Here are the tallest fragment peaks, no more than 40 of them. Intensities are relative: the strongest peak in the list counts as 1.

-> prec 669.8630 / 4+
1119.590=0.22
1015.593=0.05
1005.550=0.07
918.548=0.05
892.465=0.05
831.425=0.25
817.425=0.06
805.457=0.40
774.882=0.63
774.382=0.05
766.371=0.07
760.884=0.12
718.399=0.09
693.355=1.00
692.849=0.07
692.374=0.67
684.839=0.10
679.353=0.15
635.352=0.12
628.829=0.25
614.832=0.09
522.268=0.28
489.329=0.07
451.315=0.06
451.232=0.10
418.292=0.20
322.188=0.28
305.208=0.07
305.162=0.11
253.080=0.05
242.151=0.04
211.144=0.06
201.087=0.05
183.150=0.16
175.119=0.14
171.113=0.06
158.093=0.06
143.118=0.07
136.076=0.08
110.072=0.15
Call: [iTRAQ8plex]-IANDSSLNHEYLPILGLAEFR, 99%
Formula: C114[13C]7H190N31[15N]O36
Calculated monoisotopic mass: 2675.4226 Da
Mass error: +0.1 ppm
Matched intensity: 89%
Bonds covered: 18 of 20
Residues the ladder does not order: N3-D4
Explained peaks:
693.355 b10++
692.374 y6
774.882 b11++
805.457 y7
522.268 y4
322.188 y2
628.829 b9++
831.425 b12++
1119.590 b8
418.292 b1
183.150 int. LP-CO
110.072 imm. H
175.119 y1
635.352 y5
305.162 y2-NH3
684.839 b10-NH3++
451.232 y3
718.399 b4
136.076 imm. Y
143.118 int. LG-CO
766.371 b11-NH3++
489.329 b2
1005.550 b7
171.113 int. LG
211.144 int. LP
158.093 y1-NH3
1015.593 y9
201.087 int. AE
892.465 b6
918.548 y8
242.151 int. GLA

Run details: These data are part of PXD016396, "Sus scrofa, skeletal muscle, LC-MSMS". The sample was taken from Sus scrofa domesticus. Proteins were digested with trypsin. Peptides were fragmented with HCD and the spectra were recorded on Orbitrap Fusion.